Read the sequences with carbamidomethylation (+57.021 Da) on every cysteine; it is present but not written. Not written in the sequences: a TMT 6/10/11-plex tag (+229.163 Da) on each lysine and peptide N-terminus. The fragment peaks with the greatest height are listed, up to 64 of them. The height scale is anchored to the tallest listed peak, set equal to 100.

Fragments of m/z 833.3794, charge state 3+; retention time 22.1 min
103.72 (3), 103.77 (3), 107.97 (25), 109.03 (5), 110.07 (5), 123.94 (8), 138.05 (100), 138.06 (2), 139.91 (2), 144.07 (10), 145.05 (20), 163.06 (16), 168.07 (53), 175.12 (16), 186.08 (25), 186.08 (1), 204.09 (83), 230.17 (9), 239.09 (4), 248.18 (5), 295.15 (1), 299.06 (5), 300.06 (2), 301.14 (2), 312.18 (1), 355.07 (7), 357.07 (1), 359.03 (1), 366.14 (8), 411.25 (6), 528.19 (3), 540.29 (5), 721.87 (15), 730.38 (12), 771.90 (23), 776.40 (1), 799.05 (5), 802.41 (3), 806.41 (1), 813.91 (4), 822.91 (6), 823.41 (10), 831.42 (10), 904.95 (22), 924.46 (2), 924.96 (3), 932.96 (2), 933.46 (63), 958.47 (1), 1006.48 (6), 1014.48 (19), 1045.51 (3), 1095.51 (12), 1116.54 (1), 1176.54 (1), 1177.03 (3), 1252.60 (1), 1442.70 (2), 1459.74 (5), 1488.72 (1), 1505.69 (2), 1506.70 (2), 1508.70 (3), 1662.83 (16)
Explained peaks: 175.12 = y1, 312.18 = y2, 411.25 = y3, 540.29 = y4, 958.47 = y8, 1045.51 = y9, 1116.54 = y10, 295.15 = y2-17, 138.05 = ox HexNAc fragment, 144.07 = ox HexNAc fragment, 168.07 = ox HexNAc-2H2O, 186.08 = ox HexNAc-H2O, 204.09 = ox HexNAc, 366.14 = ox HexHexNAc, 528.19 = ox Hex2HexNAc, 730.38 = Y0(2+), 904.95 = Y1+Fuc(2+), 933.46 = Y2(2+), 1006.48 = Y2+Fuc(2+), 1014.48 = Y3(2+), 1095.51 = Y4(2+), 1176.54 = Y5(2+), 1459.74 = Y0, 1662.83 = Y1, 110.07 = imm H, 230.17 = cleaved tag, 1177.03 = Y5(2+) iso1
Sequence: N[Glycan:HexNAc2Hex3Fuc1]ASAFAEEVHR
Match confidence: 0.90
Alternatives: -
Calculated mass: 2497.1170 Da | Mass error: -0.2 ppm | Matched intensity: 70% | Order not shown by the fragments: A4-E7

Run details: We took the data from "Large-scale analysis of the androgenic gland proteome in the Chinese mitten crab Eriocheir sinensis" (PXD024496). The specimen is from Eriocheir sinensis. Proteome profiling of the androgenic gland of the Chinese mitten crab, part of a genome project that combined multiple omics to study sexual development. Androgenic gland samples from three crabs were analysed with no experimental groups. Sample conditions: material: androgenic gland. Enzymatic digestion was performed using trypsin. Mass spectrometer Q Exactive HF, fragmentation HCD.